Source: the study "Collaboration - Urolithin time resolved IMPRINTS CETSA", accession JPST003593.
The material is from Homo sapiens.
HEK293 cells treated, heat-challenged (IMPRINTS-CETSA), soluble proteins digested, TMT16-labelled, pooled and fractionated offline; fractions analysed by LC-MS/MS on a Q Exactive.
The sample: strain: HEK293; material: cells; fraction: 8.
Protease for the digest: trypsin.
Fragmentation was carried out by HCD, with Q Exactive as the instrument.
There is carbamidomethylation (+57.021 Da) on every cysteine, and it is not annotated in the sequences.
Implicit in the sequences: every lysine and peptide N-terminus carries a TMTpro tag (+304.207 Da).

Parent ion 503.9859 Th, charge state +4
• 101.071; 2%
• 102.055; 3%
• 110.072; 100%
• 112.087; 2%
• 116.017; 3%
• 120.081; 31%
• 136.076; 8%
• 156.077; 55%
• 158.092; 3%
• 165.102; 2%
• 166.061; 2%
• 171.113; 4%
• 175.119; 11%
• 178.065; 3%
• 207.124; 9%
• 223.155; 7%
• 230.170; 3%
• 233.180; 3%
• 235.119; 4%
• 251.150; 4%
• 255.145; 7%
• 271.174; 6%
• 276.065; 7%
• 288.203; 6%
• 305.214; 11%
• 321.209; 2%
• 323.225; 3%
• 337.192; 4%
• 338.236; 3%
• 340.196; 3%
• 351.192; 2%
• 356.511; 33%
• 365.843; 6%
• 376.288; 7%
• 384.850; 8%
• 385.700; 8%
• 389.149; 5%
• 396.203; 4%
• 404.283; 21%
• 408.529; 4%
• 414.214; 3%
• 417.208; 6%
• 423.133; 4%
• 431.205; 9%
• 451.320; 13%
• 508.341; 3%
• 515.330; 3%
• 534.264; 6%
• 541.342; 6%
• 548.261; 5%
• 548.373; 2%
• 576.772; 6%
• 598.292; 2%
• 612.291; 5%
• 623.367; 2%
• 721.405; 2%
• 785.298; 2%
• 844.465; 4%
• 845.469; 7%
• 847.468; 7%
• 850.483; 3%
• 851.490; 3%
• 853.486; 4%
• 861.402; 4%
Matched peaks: 156.077 = y(1), 255.145 = y(2), 404.283 = b(1), 541.342 = b(2), 271.174 = b(2)^2+, 351.192 = b(3)^2+, 861.402 = b(4), 431.205 = b(4)^2+, 548.261 = b(6)^2+, 365.843 = b(6)^3+, 576.772 = b(7)^2+, 384.850 = b(7)^3+, 612.291 = b(8)^2+, 408.529 = b(8)^3+, 376.288 = a(1), 207.124 = int(PH-CO), 235.119 = int(PH), 276.065 = int(CD), 389.149 = int(CDL), 423.133 = int(FCD), 110.072 = imm(H), 120.081 = imm(F), 305.214 = cleaved tag
Possible identities:
* VHCCPHGAFCDLVH [0.99]
Theoretical neutral mass: 2011.9140 Da | Intensity explained: 62% | Cleavages seen: 9 of 13 | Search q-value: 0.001 | Protein: Progranulin (GRN, P28799) | Residues: 162-175 | Termini: one end was not made by the enzyme | Residues whose order the peaks leave open: P5-H6, F9-L12